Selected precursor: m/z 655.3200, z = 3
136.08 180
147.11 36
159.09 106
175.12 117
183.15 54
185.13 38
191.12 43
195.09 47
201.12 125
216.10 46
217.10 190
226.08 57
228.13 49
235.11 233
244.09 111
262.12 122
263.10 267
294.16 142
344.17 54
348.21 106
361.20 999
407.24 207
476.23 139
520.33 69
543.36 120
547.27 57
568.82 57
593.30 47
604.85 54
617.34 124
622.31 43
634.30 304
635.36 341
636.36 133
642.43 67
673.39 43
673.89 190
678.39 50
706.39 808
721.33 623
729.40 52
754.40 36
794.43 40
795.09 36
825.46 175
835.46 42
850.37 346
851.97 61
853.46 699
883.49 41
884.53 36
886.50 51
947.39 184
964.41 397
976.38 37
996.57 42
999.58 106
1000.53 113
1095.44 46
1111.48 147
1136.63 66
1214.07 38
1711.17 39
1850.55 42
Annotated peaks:
ion	m/z
y1+ +R	175.12
y2+ +W	361.20
y3+ +D	476.23
y4+ +A	547.27
y5+ +S	634.30
y6+ +S	721.33
y7+ +E	850.37
y8+ +N	964.41
y9+ +F	1111.48
b2+ +HG	195.09
b3+ +V	294.16
b4+ +L	407.24
b5+ +L	520.33
b6+ +D	635.36
b7+ +A	706.39
b8+ +F	853.46
b9+ +F	1000.53
b11++ +NE	622.31
y2-NH3+	344.17
y8-NH3+	947.39
b6-H2O+	617.34
b8-H2O+	835.46
a7+	678.39
a8+	825.46
internal NE-CO	216.10
internal NE-H2O	226.08
internal NE	244.09
internal FN	262.12
W immonium	159.09
Proposed peptide: HGVLLDAFFNESSADWR
Chance of being right: 0.99
Calculated monoisotopic mass: 1962.9224 Da; Mass error: +8.0 ppm; Explained intensity: 70%; Protein's organism: Homo sapiens; Precursor neutral mass: 1962.938 Da

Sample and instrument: Taxonomy: Homo sapiens. Conditions of this sample: material: cultured cells; fraction: HILIC fraction 08. The method of fragmentation was HCD.